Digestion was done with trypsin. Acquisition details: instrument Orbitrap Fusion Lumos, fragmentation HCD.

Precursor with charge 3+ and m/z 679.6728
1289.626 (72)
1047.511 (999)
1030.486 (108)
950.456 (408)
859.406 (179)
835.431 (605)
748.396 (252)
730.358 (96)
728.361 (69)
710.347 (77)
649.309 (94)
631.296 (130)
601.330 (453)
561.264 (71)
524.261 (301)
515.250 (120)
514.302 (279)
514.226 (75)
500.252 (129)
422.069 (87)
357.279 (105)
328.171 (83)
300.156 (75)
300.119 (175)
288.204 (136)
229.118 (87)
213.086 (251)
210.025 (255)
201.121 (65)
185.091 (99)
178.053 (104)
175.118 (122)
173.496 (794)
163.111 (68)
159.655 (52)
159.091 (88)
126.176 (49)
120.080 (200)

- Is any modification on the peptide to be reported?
  None to report.

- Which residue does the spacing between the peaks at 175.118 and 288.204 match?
  Gap 113.086: leucine or isoleucine (L/I), residue mass 113.084.

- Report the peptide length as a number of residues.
  Residue count: 18.

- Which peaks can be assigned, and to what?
  y1 +R 175.118
y2 +L 288.204
y4 +PE 514.302
y5 +S 601.330
y6 +F 748.396
y7 +S 835.431
y8 +D 950.456
y9 +P 1047.511
y9++ 524.261
b6 649.309
b12 1289.626
y9-NH3 1030.486
y9-H2O++ 515.250
b3-H2O 328.171
b6-H2O 631.296
b7-H2O 730.358
b8-H2O 859.406
int. SP 185.091
int. VE-CO 201.121
int. PD 213.086
int. VE 229.118
int. PDS 300.119
int. AVE 300.156
imm F 120.080

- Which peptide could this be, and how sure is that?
  MTLTMAVELPDSFSPELR, probability 99%

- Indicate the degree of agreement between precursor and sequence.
  The calculated m/z is 679.6726, so the error is +0.4 ppm.

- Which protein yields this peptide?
  Beta-adrenergic receptor kinase 1 (Grk2, Q99MK8), residues 405 to 422.